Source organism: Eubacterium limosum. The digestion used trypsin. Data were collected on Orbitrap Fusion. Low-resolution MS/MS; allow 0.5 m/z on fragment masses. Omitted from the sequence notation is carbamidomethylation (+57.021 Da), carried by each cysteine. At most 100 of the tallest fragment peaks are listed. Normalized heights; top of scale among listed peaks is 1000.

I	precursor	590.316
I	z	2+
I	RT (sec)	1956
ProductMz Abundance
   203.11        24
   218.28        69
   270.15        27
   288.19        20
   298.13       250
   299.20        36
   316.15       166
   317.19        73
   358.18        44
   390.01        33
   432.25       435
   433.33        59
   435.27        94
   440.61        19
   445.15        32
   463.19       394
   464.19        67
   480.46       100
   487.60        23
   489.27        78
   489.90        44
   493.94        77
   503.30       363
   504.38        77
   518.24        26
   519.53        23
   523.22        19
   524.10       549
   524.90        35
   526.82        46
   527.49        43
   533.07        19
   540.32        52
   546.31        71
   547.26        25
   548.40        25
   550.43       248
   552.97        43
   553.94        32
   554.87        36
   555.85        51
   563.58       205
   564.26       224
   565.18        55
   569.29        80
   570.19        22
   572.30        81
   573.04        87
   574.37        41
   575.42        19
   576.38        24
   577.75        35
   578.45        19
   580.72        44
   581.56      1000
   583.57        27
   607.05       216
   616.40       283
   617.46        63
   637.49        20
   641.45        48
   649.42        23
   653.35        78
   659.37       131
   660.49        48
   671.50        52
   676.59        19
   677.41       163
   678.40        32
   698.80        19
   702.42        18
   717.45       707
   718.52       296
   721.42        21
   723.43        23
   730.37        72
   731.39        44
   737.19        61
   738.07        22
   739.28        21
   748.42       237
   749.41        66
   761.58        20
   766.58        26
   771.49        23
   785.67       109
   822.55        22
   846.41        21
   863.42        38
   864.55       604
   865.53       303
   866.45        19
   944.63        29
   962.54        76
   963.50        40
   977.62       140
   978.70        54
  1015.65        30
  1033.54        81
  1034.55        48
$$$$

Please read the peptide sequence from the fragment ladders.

The neutral mass is 1178.617 Da for the 2+ precursor at m/z 590.316.

For the y series, read from the C-terminus and start from water plus a proton (19.018):
y2 218.28: +199.26 = a gap consistent with A + K/Q
y4 432.25: +213.97 = a gap consistent with D + V, or L/I + T
y5 503.30: +71.05 = A
y6 616.40: +113.10 = L/I
y7 717.45: +101.05 = T
y8 864.55: +147.10 = F
y9 977.62: +113.07 = L/I
The gap from the last y ion to the whole peptide (MH+) is 202.00, which corresponds to a gap consistent with A + M, or D + S, or T + T

b ions read from the N-terminal end; the starting point is a proton (1.007):
b2 203.11: +202.10 = a gap consistent with A + M, or D + S, or T + T
b3 316.15: +113.04 = L/I
b4 463.19: +147.04 = F
b5 564.26: +101.07 = T
b6 677.41: +113.15 = L/I
b7 748.42: +71.01 = A
b8 863.42: +115.00 = D
b9 962.54: +99.12 = V
b10 1033.54: +71.00 = A
From the final b ion to the full peptide (MH+, water subtracted): 128.07 = K/Q

So far the sequence reads [202.10 Da]LFTLADVA(K/Q), with masses in place of the unread parts. Each L may be isoleucine.

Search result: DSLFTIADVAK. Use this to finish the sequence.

202.10 = DS (calculated 202.059)
The whole peptide comes to 1178.618 Da, against 1178.617 measured.

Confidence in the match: confident
Interpreted peaks: 218.28 is y2+ +AK, 432.25 is y4+ +DV, 503.30 is y5+ +A, 616.40 is y6+ +I, 717.45 is y7+ +T, 864.55 is y8+ +F, 977.62 is y9+ +L, 203.11 is b2+ +DS, 316.15 is b3+ +L, 463.19 is b4+ +F, 564.26 is b5+ +T, 677.41 is b6+ +I, 748.42 is b7+ +A, 863.42 is b8+ +D, 962.54 is b9+ +V, 1033.54 is b10+ +A, 480.46 is y9-H2O++, 298.13 is b3-H2O+, 445.15 is b4-H2O+, 546.31 is b5-H2O+, 659.37 is b6-H2O+, 730.37 is b7-H2O+, 288.19 is a3+, 435.27 is a4+, 649.42 is a6+, 581.56 is p-H2O++, 433.33 is y4+ iso1, 464.19 is b4+ iso1, 504.38 is y5+ iso1, 547.26 is b5-H2O+ iso1, 565.18 is b5+ iso1, 617.46 is y6+ iso1, 660.49 is b6-H2O+ iso1, 678.40 is b6+ iso1, 718.52 is y7+ iso1, 731.39 is b7-H2O+ iso1, 749.41 is b7+ iso1, 865.53 is y8+ iso1, 963.50 is b9+ iso1, 978.70 is y9+ iso1, 1034.55 is b10+ iso1